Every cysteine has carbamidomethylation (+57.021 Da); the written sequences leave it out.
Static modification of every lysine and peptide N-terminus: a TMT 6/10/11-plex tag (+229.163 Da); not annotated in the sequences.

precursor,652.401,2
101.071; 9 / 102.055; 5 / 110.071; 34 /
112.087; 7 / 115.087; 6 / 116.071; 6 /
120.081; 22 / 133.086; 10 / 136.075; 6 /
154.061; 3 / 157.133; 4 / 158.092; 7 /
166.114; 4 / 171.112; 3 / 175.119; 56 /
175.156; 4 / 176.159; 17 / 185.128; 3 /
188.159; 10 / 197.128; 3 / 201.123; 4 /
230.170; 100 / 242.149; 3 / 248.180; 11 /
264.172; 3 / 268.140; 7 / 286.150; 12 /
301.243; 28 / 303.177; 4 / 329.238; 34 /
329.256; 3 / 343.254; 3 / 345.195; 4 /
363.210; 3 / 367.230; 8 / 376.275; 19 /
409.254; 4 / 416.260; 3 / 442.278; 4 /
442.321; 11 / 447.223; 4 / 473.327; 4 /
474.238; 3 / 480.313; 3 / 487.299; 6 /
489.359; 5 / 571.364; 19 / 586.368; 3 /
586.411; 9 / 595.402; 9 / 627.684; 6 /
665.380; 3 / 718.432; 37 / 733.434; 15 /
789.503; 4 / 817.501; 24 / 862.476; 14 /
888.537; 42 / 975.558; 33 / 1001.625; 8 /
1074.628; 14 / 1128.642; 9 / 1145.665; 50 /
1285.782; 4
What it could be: {"VLEFVAIQR": 0.99}
PTMs: only the fixed ones | Chemical formula: C58[13C]4H103N14[15N]O15 | Bonds covered: 8 of 8 | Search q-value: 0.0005 | Precursor neutral mass: 1302.787 Da | Order not shown by the fragments: none
Fragment assignments:
230.170: tag ion
175.119: y1
888.537: b6
718.432: b4
329.238: b1
975.558: y8
301.243: a1
817.501: b5
120.081: Imm-F
571.364: b3
733.434: y6
862.476: y7
286.150: y2-NH3
442.321: b2
101.071: Imm-Q
1001.625: b7
158.092: y1-NH3
112.087: Imm-R-NH3
487.299: y4
102.055: Imm-E
447.223: internal EFVA
789.503: a5
303.177: y2
157.133: internal AI-CO
171.112: internal VA
586.368: y5
416.260: y3
185.128: internal AI
242.149: internal IQ

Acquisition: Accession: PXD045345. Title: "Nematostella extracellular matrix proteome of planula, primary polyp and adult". Sample source (organism): Nematostella vectensis. Sample conditions: material: decellularized mesoglea (extracellular matrix). The protease used was trypsin. Analysis was carried out on Q Exactive.